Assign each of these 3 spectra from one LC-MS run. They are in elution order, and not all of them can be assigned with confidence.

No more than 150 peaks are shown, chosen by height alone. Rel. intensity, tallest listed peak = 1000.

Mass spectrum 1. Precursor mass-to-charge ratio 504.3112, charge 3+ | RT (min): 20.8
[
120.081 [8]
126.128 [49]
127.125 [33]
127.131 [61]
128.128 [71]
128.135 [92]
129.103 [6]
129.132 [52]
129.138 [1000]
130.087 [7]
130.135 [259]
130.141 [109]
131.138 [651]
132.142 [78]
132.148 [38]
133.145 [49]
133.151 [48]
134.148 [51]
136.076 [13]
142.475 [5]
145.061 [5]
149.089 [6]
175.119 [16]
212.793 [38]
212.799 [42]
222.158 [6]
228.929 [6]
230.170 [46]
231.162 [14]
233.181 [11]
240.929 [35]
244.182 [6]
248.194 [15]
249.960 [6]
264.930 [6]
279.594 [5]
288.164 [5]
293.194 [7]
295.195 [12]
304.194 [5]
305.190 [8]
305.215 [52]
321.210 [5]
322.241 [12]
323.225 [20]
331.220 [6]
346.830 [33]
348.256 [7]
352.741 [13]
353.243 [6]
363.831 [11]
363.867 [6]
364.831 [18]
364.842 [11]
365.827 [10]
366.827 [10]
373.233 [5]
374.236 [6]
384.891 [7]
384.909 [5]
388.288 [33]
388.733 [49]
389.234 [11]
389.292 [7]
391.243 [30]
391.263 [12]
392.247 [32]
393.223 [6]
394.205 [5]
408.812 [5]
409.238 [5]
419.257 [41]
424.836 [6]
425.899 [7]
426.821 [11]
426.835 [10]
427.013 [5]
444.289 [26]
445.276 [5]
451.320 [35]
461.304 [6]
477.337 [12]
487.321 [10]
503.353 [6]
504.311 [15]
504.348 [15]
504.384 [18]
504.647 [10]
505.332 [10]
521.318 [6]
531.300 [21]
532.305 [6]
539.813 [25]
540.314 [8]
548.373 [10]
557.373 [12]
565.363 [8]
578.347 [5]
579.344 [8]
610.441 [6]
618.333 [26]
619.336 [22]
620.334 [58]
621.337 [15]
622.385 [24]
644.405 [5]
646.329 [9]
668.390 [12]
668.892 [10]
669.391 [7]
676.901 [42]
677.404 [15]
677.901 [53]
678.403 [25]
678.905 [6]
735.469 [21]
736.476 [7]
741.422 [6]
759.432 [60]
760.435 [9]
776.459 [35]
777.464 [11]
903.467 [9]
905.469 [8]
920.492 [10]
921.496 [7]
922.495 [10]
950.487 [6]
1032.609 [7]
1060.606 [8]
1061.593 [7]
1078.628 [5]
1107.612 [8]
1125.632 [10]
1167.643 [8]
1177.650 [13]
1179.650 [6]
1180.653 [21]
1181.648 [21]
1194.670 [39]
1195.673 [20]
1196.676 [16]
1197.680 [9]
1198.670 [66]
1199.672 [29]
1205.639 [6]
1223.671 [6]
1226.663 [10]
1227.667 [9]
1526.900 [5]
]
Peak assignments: y1 (451.320) | y2 (565.363) | y3 (622.385) | y4 (735.469) | b1++ (231.162) | b3++ (331.220) | b4 (776.459) | b4++ (388.733) | b5++ (445.276) | b7 (1060.606) | y7-H2O (1032.609) | b2-NH3 (557.373) | b3-NH3 (644.405) | b4-NH3 (759.432) | parent+++ (504.311) | whole tag (305.215) | reporter (126.128) | reporter (127.125) | reporter (127.131) | reporter (128.128) | reporter (128.135) | reporter (129.132) | reporter (129.138) | reporter (130.135) | reporter (130.141) | reporter (131.138) | reporter (132.142) | reporter (132.148) | reporter (133.145) | reporter (133.151) | reporter (134.148) | b4++ isotope (389.234) | parent+++ isotope (504.647) | y4 isotope (736.476) | b4-NH3 isotope (760.435) | b4 isotope (777.464)
Potential peptides: {"[TMTpro]-RISDLGNK[TMTpro]": "90%"}

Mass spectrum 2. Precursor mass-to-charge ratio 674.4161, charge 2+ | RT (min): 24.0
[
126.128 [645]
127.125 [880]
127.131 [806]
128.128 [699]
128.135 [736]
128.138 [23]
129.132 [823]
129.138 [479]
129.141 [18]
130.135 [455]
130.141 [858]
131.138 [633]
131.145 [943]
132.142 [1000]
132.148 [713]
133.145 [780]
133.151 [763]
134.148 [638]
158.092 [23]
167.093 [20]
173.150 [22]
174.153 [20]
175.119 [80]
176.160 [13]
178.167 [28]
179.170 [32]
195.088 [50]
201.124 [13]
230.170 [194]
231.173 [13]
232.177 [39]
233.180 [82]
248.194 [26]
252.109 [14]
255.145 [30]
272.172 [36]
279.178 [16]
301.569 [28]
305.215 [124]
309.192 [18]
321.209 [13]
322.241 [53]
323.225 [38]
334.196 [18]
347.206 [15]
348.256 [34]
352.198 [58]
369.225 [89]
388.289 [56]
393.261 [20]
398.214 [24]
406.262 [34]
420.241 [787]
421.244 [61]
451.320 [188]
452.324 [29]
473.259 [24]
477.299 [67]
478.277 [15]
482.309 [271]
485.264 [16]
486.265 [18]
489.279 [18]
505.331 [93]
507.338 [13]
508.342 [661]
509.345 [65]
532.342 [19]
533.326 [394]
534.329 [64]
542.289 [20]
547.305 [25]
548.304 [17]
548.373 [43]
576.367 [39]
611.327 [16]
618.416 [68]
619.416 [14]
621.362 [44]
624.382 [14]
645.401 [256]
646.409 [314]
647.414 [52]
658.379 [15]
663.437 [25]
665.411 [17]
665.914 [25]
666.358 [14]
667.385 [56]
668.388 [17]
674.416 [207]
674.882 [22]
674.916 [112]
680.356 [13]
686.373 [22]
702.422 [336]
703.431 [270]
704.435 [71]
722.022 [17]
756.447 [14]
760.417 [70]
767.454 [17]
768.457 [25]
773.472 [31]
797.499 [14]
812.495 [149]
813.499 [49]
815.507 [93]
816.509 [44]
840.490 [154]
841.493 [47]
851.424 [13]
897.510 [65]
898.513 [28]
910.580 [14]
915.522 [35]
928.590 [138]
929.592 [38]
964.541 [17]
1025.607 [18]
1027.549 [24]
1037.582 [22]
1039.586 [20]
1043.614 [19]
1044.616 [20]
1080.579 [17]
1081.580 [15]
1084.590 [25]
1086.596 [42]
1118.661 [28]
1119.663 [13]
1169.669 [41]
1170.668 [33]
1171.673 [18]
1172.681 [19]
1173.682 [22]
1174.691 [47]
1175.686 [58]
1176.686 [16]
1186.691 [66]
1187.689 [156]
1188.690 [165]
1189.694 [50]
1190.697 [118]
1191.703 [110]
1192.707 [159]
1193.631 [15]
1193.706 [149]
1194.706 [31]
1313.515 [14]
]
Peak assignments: y1 (451.320) | y2 (508.342) | y3 (645.401) | y4 (702.422) | y5 (815.507) | y6 (928.590) | b1 (420.241) | b2 (533.326) | b3 (646.409) | b5 (840.490) | b6 (897.510) | a2 (505.331) | a3 (618.416) | a5 (812.495) | parent-H2O++ (665.411) | parent++ (674.416) | internal GH-CO (167.093) | internal GH (195.088) | internal GHG (252.109) | whole tag (305.215) | reporter (126.128) | reporter (127.125) | reporter (127.131) | reporter (128.128) | reporter (128.135) | reporter (128.138) | reporter (129.132) | reporter (129.138) | reporter (129.141) | reporter (130.135) | reporter (130.141) | reporter (131.138) | reporter (131.145) | reporter (132.142) | reporter (132.148) | reporter (133.145) | reporter (133.151) | reporter (134.148) | b1 isotope (421.244) | y1 isotope (452.324) | y2 isotope (509.345) | b2 isotope (534.329) | a3 isotope (619.416) | b3 isotope (647.414) | parent-H2O++ isotope (665.914) | parent++ isotope (674.916) | y4 isotope (703.431) | y4 2nd isotope (704.435) | a5 isotope (813.499) | y5 isotope (816.509) | b5 isotope (841.493) | b6 isotope (898.513) | y6 isotope (929.592)
Potential peptides: {"[TMTpro]-DLLGHGK[TMTpro]": "80%"}

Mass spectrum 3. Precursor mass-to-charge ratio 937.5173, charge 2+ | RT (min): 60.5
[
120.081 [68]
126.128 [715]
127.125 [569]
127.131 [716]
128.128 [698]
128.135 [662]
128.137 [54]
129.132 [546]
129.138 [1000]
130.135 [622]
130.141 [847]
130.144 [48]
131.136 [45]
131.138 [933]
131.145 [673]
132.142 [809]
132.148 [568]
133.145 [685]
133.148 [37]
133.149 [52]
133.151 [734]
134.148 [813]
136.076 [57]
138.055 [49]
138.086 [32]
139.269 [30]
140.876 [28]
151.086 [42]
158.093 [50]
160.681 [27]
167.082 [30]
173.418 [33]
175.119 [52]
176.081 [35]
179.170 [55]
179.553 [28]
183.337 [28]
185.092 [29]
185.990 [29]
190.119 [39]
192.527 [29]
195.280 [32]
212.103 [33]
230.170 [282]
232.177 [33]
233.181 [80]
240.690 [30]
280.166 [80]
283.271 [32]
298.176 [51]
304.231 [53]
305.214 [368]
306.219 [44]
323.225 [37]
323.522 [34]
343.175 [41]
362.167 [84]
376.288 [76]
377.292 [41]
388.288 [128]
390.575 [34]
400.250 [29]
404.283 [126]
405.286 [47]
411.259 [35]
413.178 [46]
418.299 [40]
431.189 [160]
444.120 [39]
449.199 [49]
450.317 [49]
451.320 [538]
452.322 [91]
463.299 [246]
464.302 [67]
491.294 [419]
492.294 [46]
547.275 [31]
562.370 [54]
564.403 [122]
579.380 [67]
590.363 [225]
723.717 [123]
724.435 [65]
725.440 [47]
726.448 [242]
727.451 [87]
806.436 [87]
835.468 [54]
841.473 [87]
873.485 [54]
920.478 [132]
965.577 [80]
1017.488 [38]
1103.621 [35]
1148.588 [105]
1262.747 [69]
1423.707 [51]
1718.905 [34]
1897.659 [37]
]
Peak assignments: y1 (451.320) | y2 (579.380) | y3 (726.448) | y4 (841.473) | b1 (491.294) | b2 (590.363) | b4 (806.436) | b5 (920.478) | b7 (1148.588) | b9 (1423.707) | a1 (463.299) | a2 (562.370) | immonium F (120.081) | whole tag (305.214) | reporter (126.128) | reporter (127.125) | reporter (127.131) | reporter (128.128) | reporter (128.135) | reporter (128.137) | reporter (129.132) | reporter (129.138) | reporter (130.135) | reporter (130.141) | reporter (130.144) | reporter (131.136) | reporter (131.138) | reporter (131.145) | reporter (132.142) | reporter (132.148) | reporter (133.145) | reporter (133.148) | reporter (133.149) | reporter (133.151) | reporter (134.148) | whole tag isotope (306.219) | y1 isotope (452.322) | a1 isotope (464.302) | b1 isotope (492.294) | y3 isotope (727.451)
Potential peptides: {"[TMTpro]-WVSENLDFQK[TMTpro]": "95%"}

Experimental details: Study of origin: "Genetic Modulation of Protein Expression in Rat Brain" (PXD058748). Material from Rattus norvegicus was analysed. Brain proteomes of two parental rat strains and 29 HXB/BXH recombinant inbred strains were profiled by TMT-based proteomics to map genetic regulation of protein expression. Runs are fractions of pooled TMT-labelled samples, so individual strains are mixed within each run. Sample details: material: whole brain. Digestion protease: trypsin. The spectra come from Orbitrap Fusion, and fragmentation was by HCD.